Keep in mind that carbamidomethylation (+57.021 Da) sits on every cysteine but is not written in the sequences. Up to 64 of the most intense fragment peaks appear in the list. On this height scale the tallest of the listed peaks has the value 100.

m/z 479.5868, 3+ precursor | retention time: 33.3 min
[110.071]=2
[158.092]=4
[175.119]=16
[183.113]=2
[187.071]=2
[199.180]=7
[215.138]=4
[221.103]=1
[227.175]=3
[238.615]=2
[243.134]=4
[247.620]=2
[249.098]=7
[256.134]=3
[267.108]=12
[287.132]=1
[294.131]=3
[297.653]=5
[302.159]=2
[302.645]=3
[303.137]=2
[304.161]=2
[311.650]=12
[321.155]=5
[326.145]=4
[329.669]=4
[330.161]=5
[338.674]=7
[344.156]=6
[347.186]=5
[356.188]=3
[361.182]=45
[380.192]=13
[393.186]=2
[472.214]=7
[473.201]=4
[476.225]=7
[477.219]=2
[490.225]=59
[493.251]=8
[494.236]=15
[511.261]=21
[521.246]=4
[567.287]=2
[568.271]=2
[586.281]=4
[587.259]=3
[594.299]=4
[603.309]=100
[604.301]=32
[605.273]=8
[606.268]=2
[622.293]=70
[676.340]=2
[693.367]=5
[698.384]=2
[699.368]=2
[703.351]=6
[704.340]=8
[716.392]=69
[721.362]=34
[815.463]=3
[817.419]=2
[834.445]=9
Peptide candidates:
1. EHLNQVLLEGER (prob. 99%)
Modifications: none; Elemental formula: C61H101N19O21; Cleavages seen: 10 of 11; Measured neutral mass: 1435.739 Da
Peak labels:
603.309 y5
622.293 b5
716.392 y6
490.225 y4
361.182 y3
721.362 b6
175.119 y1
494.236 b4
380.192 b3
267.108 b2
311.650 b5^2
834.445 b7
493.251 internal HLNQ
704.340 b6-NH3
472.214 y4-H2O
476.225 b4-H2O
249.098 b2-H2O
199.180 internal LL-CO
703.351 b6-H2O
344.156 y3-NH3
693.367 a6
158.092 y1-NH3
473.201 y4-NH3
594.299 a5
215.138 internal LE-CO
586.281 y5-NH3
243.134 internal LE
302.645 b5-H2O^2
227.175 internal LL
815.463 y7
302.159 y5^2
817.419 b7-NH3
247.620 b4^2
303.137 b5-NH3^2
238.615 b4-H2O^2
699.368 y6-NH3
698.384 y6-H2O
187.071 internal EG
304.161 y2
110.071 imm H
287.132 y2-NH3

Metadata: The data were collected using HCD fragmentation. Sample: chemically synthesised peptides.